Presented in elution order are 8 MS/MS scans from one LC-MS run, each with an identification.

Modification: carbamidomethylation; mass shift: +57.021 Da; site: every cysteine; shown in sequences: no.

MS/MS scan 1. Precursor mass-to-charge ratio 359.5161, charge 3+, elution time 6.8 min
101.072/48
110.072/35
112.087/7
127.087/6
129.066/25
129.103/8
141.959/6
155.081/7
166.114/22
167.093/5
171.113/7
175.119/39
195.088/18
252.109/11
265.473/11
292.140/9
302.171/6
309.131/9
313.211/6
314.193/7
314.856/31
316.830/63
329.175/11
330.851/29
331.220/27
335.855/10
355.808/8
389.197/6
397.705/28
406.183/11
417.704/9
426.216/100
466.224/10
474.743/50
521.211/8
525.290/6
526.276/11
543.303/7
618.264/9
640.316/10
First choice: GAPGHNPDRR
Assignment confidence: very strong, 99%
Explained peaks: 101.072 a2, 110.072 immonium H, 112.087 immonium R-NH3, 127.087 internal-PG-CO, 129.066 b2, 155.081 internal-PG, 166.114 y2 2+, 167.093 internal-GH-CO, 175.119 y1, 195.088 internal-GH, 252.109 internal-HN, 292.140 internal-PGH, 309.131 internal-GHN, 313.211 y2-H2O, 314.193 y2-NH3, 316.830 y8 3+, 329.175 y5 2+, 331.220 y2, 397.705 y6 2+, 406.183 internal-PGHN, 417.704 y7-NH3 2+, 426.216 y7 2+, 466.224 y8-NH3 2+, 474.743 y8 2+, 525.290 y4-H2O, 526.276 y4-NH3, 543.303 y4, 618.264 internal-PGHNPD, 640.316 y5-NH3

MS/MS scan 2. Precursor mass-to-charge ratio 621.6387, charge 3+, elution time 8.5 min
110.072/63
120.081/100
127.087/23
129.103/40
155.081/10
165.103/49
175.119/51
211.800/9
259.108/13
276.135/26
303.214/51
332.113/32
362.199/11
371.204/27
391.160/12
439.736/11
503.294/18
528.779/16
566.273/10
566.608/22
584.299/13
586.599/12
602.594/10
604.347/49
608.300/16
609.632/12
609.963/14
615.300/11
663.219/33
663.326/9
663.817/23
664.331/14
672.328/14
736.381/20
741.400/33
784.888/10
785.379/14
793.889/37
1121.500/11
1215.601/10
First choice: FQDKQYSSHHTAEKR as its M+1 isotope
Assignment confidence: very strong, 99%
Explained peaks: 110.072 immonium H, 120.081 immonium F, 175.119 y1, 259.108 b2-NH3, 276.135 b2, 303.214 y2, 362.199 y6-H2O 2+, 371.204 y6 2+, 391.160 b3, 439.736 y7 2+, 503.294 y4, 604.347 y5, 608.300 y10 2+, 615.300 prec-H2O 3+, 663.326 y11-H2O 2+, 663.817 y11-NH3 2+, 672.328 y11 2+, 736.381 y12 2+, 741.400 y6, 784.888 y13-H2O 2+, 785.379 y13-NH3 2+, 793.889 y13 2+, 1121.500 b9, 1215.601 y10

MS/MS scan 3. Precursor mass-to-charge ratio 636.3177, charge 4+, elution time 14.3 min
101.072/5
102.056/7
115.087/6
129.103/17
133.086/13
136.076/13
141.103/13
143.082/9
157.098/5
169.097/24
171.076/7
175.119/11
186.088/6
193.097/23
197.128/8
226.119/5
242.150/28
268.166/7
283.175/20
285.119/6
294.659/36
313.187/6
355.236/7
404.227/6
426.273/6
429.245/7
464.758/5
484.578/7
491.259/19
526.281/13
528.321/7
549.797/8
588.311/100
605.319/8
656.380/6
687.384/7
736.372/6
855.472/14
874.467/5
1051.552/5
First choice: AAVLAQSKPSDEGSSEEPAVPSGTAR as its M+1 isotope
Assignment confidence: strong, 90%
Explained peaks: 101.072 immonium Q, 102.056 immonium E, 115.087 a2, 141.103 internal-PA-CO, 143.082 b2, 169.097 internal-PA, 175.119 y1, 197.128 internal-VP, 242.150 b3, 268.166 internal-PAV, 294.659 y6 2+, 313.187 internal-LAQ, 355.236 b4, 404.227 y4, 426.273 b5, 491.259 y5, 526.281 b11-NH3 2+, 588.311 y6, 687.384 y7, 855.472 y9, 1051.552 b11-NH3

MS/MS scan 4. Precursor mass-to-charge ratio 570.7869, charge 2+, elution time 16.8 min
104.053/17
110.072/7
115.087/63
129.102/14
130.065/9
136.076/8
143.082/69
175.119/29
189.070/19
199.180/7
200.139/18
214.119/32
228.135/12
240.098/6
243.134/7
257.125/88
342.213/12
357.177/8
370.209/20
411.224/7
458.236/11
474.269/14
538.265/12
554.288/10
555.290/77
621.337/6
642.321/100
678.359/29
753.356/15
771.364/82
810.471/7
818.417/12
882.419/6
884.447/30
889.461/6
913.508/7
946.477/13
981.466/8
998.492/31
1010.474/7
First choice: (+43.01)-VNLESPGPER
Assignment confidence: strong, 85%
Explained peaks: 115.087 a1, 143.082 b1, 175.119 y1, 200.139 internal-NL-CO, 228.135 internal-NL, 240.098 b2-NH3, 243.134 internal-LE, 257.125 b2, 342.213 a3, 357.177 internal-NLE, 370.209 b3, 458.236 y4, 538.265 y5-NH3, 555.290 y5, 642.321 y6, 753.356 y7-H2O, 771.364 y7, 884.447 y8, 981.466 y9-NH3, 998.492 y9

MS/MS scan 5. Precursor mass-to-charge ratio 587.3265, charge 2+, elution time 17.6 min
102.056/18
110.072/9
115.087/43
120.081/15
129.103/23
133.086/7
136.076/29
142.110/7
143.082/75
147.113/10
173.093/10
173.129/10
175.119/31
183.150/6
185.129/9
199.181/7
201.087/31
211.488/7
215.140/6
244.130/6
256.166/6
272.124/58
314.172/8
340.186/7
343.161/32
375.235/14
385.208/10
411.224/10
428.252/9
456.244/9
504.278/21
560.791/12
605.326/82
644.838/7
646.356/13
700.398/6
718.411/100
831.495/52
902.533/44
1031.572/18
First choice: AAEALLTETVR
Assignment confidence: very strong, 99%
Explained peaks: 102.056 immonium E, 115.087 a2, 143.082 b2, 173.093 internal-AE-CO, 175.119 y1, 185.129 internal-AL, 201.087 internal-AE, 215.140 internal-LT, 244.130 a3, 272.124 b3, 314.172 internal-EAL, 343.161 b4, 375.235 y3, 385.208 internal-AEAL, 428.252 a5, 456.244 b5, 504.278 y4, 605.326 y5, 700.398 y6-H2O, 718.411 y6, 831.495 y7, 902.533 y8, 1031.572 y9

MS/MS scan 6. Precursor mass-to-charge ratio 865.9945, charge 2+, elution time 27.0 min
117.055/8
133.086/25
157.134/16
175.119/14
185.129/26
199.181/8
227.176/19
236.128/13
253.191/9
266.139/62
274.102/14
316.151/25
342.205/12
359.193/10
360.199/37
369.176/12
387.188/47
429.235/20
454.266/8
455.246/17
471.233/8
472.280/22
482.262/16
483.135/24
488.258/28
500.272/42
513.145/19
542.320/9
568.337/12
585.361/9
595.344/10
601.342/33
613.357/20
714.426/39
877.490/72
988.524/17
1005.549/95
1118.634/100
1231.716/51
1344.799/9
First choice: LASDLLLQYLLQGGAR
Assignment confidence: very strong, 99%
Explained peaks: 157.134 a2, 175.119 y1, 185.129 b2, 199.181 internal-LL-CO, 227.176 internal-LL, 274.102 internal-ASD, 316.151 internal-SDL, 342.205 internal-DLL, 359.193 a4, 360.199 y4, 369.176 b4-H2O, 387.188 b4, 429.235 internal-SDLL, 471.233 y5-NH3, 472.280 a5, 482.262 b5-H2O, 488.258 y5, 500.272 b5, 585.361 a6, 595.344 b6-H2O, 601.342 y6, 613.357 b6, 714.426 y7, 877.490 y8, 988.524 y9-NH3, 1005.549 y9, 1118.634 y10, 1231.716 y11, 1344.799 y12

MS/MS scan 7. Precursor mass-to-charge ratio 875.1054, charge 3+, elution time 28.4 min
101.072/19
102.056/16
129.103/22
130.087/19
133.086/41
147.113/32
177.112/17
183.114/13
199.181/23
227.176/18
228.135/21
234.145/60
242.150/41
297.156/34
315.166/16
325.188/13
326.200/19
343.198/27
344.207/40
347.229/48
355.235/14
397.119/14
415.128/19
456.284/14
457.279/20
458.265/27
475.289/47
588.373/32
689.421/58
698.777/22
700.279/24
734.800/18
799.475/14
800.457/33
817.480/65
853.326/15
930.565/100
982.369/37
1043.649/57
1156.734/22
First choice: GAVSVDSLAELEDGALLLQTLQLSK with an iron(III) ion in place of three protons (+52.911 Da); the site is not settled
Assignment confidence: strong, 90%
Explained peaks: 101.072 a2, 102.056 immonium E, 129.103 y1-H2O, 130.087 y1-NH3, 147.113 y1, 199.181 internal-LL-CO, 227.176 internal-LL, 228.135 b3, 234.145 y2, 242.150 internal-LQ, 297.156 b4-H2O, 315.166 b4, 325.188 internal-LQT-H2O, 343.198 internal-LQT, 347.229 y3, 355.235 internal-LLQ, 456.284 internal-LLQT, 457.279 y4-H2O, 458.265 y4-NH3, 475.289 y4, 588.373 y5, 689.421 y6, 799.475 y7-H2O, 800.457 y7-NH3, 817.480 y7, 853.326 b9, 930.565 y8, 982.369 b10, 1043.649 y9, 1156.734 y10

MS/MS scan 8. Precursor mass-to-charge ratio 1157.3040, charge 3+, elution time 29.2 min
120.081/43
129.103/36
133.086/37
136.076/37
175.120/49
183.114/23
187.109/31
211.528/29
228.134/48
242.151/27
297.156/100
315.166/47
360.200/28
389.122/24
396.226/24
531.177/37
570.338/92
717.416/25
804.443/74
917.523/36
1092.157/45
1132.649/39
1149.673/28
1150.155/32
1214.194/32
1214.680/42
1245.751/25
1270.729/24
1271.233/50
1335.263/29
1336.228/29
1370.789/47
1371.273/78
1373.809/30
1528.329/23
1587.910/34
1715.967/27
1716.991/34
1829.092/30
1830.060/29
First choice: GAVSVDSLAELEDGALLLQTLQLSKISFPIGQR as its M+1 isotope
Assignment confidence: very strong, 99%
Explained peaks: 120.081 immonium F, 175.120 y1, 187.109 internal-VS, 228.134 b3, 242.151 internal-LQ, 297.156 b4-H2O, 315.166 b4, 360.200 y3, 396.226 b5-H2O, 570.338 y5, 717.416 y6, 804.443 y7, 917.523 y8, 1092.157 y20 2+, 1132.649 y10, 1149.673 y21 2+, 1214.194 y22 2+, 1245.751 y11, 1270.729 y23 2+, 1271.233 y23 2+ isotope, 1335.263 y24 2+, 1370.789 y25 2+, 1373.809 y12, 1528.329 y28 2+, 1587.910 y14, 1715.967 y15, 1829.092 y16

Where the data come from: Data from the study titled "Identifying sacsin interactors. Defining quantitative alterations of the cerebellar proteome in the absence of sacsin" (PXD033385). The study covers Homo sapiens and Mus musculus. Recorded for this sample: strain: SH-SY5Y; material: SH-SY5Y cells differentiated into neurons; genotype: wild type; treatment: anti-sacsin immunoprecipitation; extract: sacsin immunoprecipitation eluate; method: Q Exactive HF. The sample was digested using trypsin. These are HCD spectra.